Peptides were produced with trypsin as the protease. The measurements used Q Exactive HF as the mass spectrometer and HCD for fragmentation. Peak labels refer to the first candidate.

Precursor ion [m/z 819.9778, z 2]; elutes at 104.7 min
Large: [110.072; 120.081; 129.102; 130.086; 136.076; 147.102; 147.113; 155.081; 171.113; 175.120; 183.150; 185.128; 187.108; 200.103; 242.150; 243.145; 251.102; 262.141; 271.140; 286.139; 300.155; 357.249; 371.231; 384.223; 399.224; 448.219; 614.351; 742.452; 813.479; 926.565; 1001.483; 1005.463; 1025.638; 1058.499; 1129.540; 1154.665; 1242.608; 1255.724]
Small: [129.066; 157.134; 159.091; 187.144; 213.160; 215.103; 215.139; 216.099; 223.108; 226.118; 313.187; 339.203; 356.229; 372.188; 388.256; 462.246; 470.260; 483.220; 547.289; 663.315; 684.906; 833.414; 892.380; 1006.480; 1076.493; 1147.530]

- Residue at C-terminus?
  Lysine [K].

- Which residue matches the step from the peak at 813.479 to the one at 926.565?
  A difference of 113.086 is observed; it matches leucine or isoleucine (L/I), residue mass 113.084.

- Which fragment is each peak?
  129.066 b2, 129.102 y1-H2O, 130.086 y1-NH3, 147.113 y1, 200.103 b3, 242.150 internal AGL, 243.145 a4, 271.140 b4, 356.229 a5, 371.231 y4-NH3, 384.223 b5, 388.256 y4, 614.351 y6, 684.906 y13^2+, 742.452 y7, 813.479 y8, 926.565 y9, 1025.638 y10, 1154.665 y11, 1255.724 y12

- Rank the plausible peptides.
  GAAAITEVLAKPEAGLK
Posterior probability: 0.99

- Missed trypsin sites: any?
  Missed cleavages: none.

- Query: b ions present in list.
  b2, b3, b4 and b5.

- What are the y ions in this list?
  y1, y4, y6, y7, y8, y9, y10, y11, y12 and y13.

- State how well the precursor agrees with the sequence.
  With a calculated m/z of 819.9749, the error comes to +3.6 ppm.